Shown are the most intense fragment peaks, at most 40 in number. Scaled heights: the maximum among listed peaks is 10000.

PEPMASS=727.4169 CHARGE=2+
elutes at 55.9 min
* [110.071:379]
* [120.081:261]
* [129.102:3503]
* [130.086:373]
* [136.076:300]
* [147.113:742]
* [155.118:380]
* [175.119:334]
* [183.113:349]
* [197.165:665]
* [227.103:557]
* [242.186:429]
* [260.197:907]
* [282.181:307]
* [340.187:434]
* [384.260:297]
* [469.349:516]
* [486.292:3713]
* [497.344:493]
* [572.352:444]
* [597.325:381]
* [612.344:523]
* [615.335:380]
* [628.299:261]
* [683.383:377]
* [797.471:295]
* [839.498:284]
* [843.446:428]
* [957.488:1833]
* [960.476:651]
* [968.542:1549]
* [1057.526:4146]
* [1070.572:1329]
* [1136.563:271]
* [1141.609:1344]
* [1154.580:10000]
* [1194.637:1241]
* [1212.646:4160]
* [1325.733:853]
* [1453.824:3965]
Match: KIAAINDLEPEIK (prob. 0.99)
Molecular formula: C65H112N16O21; Theoretical neutral mass: 1452.8188 Da; Share of listed intensity explained: 60%; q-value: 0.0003; Precursor neutral mass: 1452.819 Da
Ion assignments: {"y1": 147.113, "y2": 260.197, "y4": 486.292, "y5": 615.335, "y7": 843.446, "y8": 957.488, "y9": 1070.572, "y10": 1141.609, "y11": 1212.646, "y12": 1325.733, "b2": 242.186, "b4": 384.260, "b5": 497.344, "b8": 839.498, "b9": 968.542, "b11": 1194.637, "y1-H2O": 129.102, "y1-NH3": 130.086, "y5-H2O": 597.325, "a5": 469.349, "p": 1453.824, "internal-EP": 227.103, "internal-LEP": 340.187}
Probable co-eluting peptide: VTVPPGSEDGLNLR, 2+, precursor 727.39. Ions: y1 175.119, y5 572.352, y9 960.476, y10 1057.526, y11 1154.580

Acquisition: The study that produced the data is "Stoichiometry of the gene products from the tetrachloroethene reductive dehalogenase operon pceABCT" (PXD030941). Enzyme used for proteolysis: trypsin. Acquired on Orbitrap Exploris 480.